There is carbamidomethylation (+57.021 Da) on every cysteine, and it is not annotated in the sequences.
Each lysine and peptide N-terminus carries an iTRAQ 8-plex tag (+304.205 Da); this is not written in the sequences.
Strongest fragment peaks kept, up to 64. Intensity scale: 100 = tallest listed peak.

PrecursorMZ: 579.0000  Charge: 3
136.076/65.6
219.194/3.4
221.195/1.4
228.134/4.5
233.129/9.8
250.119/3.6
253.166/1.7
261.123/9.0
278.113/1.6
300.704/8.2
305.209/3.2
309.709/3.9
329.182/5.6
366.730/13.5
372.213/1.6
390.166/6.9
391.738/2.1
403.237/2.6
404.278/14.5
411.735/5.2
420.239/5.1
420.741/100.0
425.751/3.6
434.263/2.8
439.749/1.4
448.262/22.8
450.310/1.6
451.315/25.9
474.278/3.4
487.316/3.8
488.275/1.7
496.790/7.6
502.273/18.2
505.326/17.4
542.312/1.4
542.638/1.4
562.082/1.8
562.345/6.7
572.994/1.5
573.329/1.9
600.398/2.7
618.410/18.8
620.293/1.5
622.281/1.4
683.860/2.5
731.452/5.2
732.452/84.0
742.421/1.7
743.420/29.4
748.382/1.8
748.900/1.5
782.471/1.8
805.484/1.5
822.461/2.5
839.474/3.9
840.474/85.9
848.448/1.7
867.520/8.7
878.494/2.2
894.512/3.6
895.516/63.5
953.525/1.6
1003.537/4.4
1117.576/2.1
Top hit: VTINYPYEK (99%)
Chemical formula: C67[13C]14H127N17[15N]2O22
Mass error: -1.8 ppm
Intensity explained: 83%
Backbone bonds with an ion: 7 of 8
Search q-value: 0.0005
Protein: 4Fe-4S ferredoxin-type domain-containing protein (PTTT1_LOCUS18381, A0A8J9X1R0)
Order taken from the database: Y7-E8
Ion assignments: immonium Y (136.076); int. IN (228.134); int. YP-CO (233.129); int. NY-CO (250.119); int. YP (261.123); int. NY (278.113); intact tag (305.209); int. TIN (329.182); y3^2 (372.213); int. PYE (390.166); b1 (404.278); y4-H2O^2 (411.735); y4^2 (420.741); y1 (451.315); b2-H2O (487.316); y5^2 (502.273); b2 (505.326); y2-H2O (562.345); prec-H2O^3 (572.994); prec-NH3^3 (573.329); b3-H2O (600.398); b3 (618.410); b4 (732.452); y3 (743.420); y4-H2O (822.461); y4 (840.474); a5 (867.520); b5-NH3 (878.494); b5 (895.516); y5 (1003.537); y6 (1117.576)

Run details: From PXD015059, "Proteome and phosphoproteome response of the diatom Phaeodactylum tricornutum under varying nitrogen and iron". Source species: Phaeodactylum tricornutum. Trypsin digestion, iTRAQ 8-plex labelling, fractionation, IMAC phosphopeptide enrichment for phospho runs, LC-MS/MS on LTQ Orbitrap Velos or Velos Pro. The peptides result from digestion with trypsin. The mass spectrometer used for acquisition was LTQ Orbitrap Velos.